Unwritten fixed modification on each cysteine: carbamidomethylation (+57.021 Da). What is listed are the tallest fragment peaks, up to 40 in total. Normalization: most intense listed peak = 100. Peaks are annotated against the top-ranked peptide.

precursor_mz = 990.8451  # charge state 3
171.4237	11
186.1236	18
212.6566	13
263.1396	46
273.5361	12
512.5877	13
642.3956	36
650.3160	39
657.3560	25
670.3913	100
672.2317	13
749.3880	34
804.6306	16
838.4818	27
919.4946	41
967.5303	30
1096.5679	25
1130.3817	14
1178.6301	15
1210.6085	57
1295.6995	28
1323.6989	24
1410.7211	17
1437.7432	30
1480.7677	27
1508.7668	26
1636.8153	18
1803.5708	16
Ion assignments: 186.1236 -> internal GK, 263.1396 -> y_2, 642.3956 -> a_6, 650.3160 -> y_6, 670.3913 -> b_6, 749.3880 -> y_7, 838.4818 -> b_8, 919.4946 -> y_9, 967.5303 -> b_9, 1096.5679 -> b_10, 1210.6085 -> b_11, 1295.6995 -> a_12, 1323.6989 -> b_12, 1437.7432 -> b_13, 1508.7668 -> b_14, 1636.8153 -> b_15
Rank 1: ALRDTLPAEENLNAQNTSIGIVGKDSPF - 90%
PTMs: none
Elemental formula: C128H208N36O45
Theoretical neutral mass: 2969.5094 Da
Error: +1.4 ppm
Intensity explained: 75%
Bonds covered: 13 of 27
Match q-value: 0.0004
Observed mass: 2969.513 Da
Residues whose order the peaks leave open: A1-L6, P7-A8, N16-I19, G20-I21, G23-S26, P27-F28

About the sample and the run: Taxonomy: Caenorhabditis elegans. The digesting enzyme was chymotrypsin.